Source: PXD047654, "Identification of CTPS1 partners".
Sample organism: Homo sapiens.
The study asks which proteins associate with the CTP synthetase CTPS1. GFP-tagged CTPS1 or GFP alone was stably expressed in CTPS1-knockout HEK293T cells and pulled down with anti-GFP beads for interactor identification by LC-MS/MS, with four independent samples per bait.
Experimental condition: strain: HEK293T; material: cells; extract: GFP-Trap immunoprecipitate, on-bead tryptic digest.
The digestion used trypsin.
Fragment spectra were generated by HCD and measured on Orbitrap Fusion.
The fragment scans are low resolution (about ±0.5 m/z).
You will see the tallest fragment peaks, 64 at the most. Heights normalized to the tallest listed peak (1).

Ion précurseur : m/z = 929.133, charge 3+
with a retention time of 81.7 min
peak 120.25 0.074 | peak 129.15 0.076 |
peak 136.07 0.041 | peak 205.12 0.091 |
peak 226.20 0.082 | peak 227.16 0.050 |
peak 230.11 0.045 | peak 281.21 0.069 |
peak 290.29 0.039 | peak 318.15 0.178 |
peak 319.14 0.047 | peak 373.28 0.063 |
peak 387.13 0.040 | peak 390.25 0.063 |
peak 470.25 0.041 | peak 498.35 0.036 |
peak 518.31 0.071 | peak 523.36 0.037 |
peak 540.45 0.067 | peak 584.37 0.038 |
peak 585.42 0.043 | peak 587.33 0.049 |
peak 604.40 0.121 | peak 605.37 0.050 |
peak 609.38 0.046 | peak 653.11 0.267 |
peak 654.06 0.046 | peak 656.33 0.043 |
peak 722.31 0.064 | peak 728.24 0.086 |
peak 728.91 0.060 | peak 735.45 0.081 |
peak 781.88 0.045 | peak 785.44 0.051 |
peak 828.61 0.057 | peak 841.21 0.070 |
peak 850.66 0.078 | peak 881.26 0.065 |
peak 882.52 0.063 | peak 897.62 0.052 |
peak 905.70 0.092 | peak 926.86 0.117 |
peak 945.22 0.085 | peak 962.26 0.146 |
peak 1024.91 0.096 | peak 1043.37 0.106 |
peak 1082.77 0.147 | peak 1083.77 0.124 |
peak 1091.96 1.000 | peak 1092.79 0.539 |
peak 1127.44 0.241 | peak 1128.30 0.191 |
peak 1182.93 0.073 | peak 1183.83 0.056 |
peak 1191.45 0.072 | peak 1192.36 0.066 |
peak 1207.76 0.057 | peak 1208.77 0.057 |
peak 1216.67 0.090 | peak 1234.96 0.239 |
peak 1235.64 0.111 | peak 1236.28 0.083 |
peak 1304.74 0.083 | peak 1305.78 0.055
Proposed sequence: M(ox)GLSQAPPVSWNGERESDVVQELLK
Est. probability: 90%
Mods: oxidation on M1 | Theoretical neutral mass: 2784.3752 Da | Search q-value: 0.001 | Protein match: Ubiquitin carboxyl-terminal hydrolase 36 (USP36, Q9P275) | Residues the ladder does not order: M1-G2, P8-V9, S10-D18, V19-E22, L23-K25
Fragment ions: 373.28 y3 | 828.61 y7 | 945.22 y16++ | 1043.37 y18++ | 1091.96 y19++ | 728.24 y19+++ | 1127.44 y20++ | 1191.45 y21++ | 1234.96 y22++ | 205.12 b2 | 318.15 b3 | 604.40 b6 | 897.62 b9 | 129.15 y1-H2O | 1082.77 y19-H2O++ | 387.13 b4-H2O | 587.33 b6-NH3 | 290.29 a3 | 605.37 b6 13C